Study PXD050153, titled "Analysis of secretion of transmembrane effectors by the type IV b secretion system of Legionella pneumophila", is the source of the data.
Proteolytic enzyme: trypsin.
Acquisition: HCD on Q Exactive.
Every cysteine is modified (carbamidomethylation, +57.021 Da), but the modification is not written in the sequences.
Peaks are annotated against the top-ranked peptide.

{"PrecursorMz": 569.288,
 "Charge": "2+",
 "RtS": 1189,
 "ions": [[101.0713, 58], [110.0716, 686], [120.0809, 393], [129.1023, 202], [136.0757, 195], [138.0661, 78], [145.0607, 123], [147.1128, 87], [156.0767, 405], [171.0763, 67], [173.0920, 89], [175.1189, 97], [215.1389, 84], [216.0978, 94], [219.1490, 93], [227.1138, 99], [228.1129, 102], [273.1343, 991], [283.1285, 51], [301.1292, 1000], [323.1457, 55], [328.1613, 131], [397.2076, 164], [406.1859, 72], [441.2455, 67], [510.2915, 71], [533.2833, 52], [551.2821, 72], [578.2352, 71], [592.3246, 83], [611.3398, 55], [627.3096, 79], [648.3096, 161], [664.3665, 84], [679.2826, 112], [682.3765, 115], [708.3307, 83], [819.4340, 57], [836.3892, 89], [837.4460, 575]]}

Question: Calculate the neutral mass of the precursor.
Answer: Neutral mass = 2 × (m/z − 1.00728) = 1136.561 Da.

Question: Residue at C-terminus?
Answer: Histidine, H.

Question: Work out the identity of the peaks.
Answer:
301.1292  b2
273.1343  a2
110.0716  Imm-H
837.4460  y8
156.0767  y1
136.0757  Imm-Y
397.2076  internal PLGE
328.1613  y3
227.1138  y2
173.0920  internal TA
215.1389  internal IT
627.3096  y6
138.0661  y1-H2O
510.2915  internal PLGEI
441.2455  y4
819.4340  y8-H2O
611.3398  internal PLGEIT

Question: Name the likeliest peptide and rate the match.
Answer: HYPLGEITAH (secure)

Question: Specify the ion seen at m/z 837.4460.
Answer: m/z 837.4460 = y8; the last 8 residues (PLGEITAH), charge 1+.

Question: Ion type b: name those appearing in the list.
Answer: b2.